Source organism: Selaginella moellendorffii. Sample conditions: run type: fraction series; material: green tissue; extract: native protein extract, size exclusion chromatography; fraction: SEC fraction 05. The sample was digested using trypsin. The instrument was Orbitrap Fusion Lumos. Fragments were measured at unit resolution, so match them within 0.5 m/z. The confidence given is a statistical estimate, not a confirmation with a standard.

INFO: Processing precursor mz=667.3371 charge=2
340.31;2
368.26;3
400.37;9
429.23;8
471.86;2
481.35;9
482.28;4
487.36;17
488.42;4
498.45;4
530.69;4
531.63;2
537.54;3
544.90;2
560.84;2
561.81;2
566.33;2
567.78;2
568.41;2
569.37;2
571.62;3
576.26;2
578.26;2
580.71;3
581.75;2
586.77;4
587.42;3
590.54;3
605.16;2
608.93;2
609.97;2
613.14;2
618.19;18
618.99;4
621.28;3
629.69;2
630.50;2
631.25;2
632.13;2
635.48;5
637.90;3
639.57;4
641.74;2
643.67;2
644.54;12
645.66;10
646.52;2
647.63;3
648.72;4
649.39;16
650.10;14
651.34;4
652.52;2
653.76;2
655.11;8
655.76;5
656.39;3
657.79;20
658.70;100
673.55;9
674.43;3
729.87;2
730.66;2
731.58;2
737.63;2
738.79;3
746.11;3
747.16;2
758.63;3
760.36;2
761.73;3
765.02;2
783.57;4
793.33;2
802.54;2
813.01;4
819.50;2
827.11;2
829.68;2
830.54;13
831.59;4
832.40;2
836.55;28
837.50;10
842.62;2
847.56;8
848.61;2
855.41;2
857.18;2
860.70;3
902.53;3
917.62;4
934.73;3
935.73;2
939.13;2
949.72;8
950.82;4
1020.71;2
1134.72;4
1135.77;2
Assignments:
m/z 368.26: b4-NH3
m/z 400.37: y4
m/z 481.35: b5-NH3
m/z 482.28: b5-NH3+i
m/z 487.36: y5
m/z 488.42: y5+i
m/z 498.45: b5
m/z 644.54: b6-NH3
m/z 658.70: parent-H2O^2
m/z 673.55: y6
m/z 674.43: y6+i
m/z 830.54: b7-NH3
m/z 831.59: b7-NH3+i
m/z 836.55: y7
m/z 837.50: y7+i
m/z 847.56: b7
m/z 848.61: b7+i
m/z 917.62: b8-NH3
m/z 1020.71: y9
m/z 1134.72: y10
m/z 1135.77: y10+i
Matches: {"QANALYWSPAGR": "99%"}
PTMs: none; Bonds covered: 6 of 11; Neutral mass: 1332.660 Da